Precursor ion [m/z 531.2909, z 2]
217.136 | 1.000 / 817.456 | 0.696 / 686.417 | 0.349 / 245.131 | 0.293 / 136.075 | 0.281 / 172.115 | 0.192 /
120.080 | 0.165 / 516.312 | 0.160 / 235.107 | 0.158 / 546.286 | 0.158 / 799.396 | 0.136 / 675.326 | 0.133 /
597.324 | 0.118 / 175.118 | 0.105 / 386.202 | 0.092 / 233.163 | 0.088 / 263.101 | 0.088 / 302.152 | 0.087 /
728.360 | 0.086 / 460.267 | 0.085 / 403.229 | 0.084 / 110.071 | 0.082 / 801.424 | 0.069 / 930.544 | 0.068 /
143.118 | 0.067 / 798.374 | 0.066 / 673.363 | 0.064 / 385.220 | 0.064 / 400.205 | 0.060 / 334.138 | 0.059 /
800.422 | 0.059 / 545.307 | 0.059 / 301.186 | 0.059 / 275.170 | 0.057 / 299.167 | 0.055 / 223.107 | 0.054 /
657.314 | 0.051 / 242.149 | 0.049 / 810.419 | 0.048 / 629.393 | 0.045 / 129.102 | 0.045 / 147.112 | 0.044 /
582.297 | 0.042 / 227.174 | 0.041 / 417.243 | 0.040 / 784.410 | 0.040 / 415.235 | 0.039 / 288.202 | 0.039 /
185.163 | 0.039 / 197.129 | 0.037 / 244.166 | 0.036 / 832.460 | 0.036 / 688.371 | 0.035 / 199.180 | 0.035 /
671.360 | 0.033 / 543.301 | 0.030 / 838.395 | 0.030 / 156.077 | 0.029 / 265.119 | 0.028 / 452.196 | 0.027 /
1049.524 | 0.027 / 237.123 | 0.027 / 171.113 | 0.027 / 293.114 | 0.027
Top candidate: MIMGIIQQK
Certainty: 90%
PTMs: none | Chemical formula: C46H84N12O12S2 | Calculated mass: 1060.5773 Da | Explained intensity: 51% | Backbone bonds with an ion: 8 of 8 | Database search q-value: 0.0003 | Protein: Protein transport protein Sec24D (SEC24D, O94855)
Fragment assignments:
217.136 | 1.000 (a2) / 817.456 | 0.696 (y7) / 686.417 | 0.349 (y6) / 245.131 | 0.293 (b2) / 136.075 | 0.281 (?) / 172.115 | 0.192 (?) /
120.080 | 0.165 (?) / 516.312 | 0.160 (y4) / 235.107 | 0.158 (?) / 546.286 | 0.158 (?) / 799.396 | 0.136 (?) / 675.326 | 0.133 (?) /
597.324 | 0.118 (?) / 175.118 | 0.105 (?) / 386.202 | 0.092 (y3-NH3) / 233.163 | 0.088 (?) / 263.101 | 0.088 (?) / 302.152 | 0.087 (internal-IMG) /
728.360 | 0.086 (?) / 460.267 | 0.085 (?) / 403.229 | 0.084 (y3) / 110.071 | 0.082 (?) / 801.424 | 0.069 (?) / 930.544 | 0.068 (y8) /
143.118 | 0.067 (internal-GI-CO) / 798.374 | 0.066 (?) / 673.363 | 0.064 (?) / 385.220 | 0.064 (y3-H2O) / 400.205 | 0.060 (?) / 334.138 | 0.059 (?) /
800.422 | 0.059 (?) / 545.307 | 0.059 (?) / 301.186 | 0.059 (?) / 275.170 | 0.057 (y2) / 299.167 | 0.055 (?) / 223.107 | 0.054 (?) /
657.314 | 0.051 (?) / 242.149 | 0.049 (internal-IQ) / 810.419 | 0.048 (?) / 629.393 | 0.045 (y5) / 129.102 | 0.045 (y1-H2O) / 147.112 | 0.044 (y1) /
582.297 | 0.042 (?) / 227.174 | 0.041 (internal-II) / 417.243 | 0.040 (?) / 784.410 | 0.040 (?) / 415.235 | 0.039 (internal-IMGI) / 288.202 | 0.039 (?) /
185.163 | 0.039 (?) / 197.129 | 0.037 (?) / 244.166 | 0.036 (?) / 832.460 | 0.036 (?) / 688.371 | 0.035 (?) / 199.180 | 0.035 (internal-II-CO) /
671.360 | 0.033 (?) / 543.301 | 0.030 (?) / 838.395 | 0.030 (?) / 156.077 | 0.029 (?) / 265.119 | 0.028 (?) / 452.196 | 0.027 (?) /
1049.524 | 0.027 (?) / 237.123 | 0.027 (?) / 171.113 | 0.027 (internal-GI) / 293.114 | 0.027 (?)

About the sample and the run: The origin of the sample is Homo sapiens. Experimental condition: material: colon biopsy tissue; clinical group: severe ulcerative colitis; treatment: none (no infliximab history). Digest: trypsin. Precursors were fragmented using HCD; instrument: Orbitrap Exploris 480.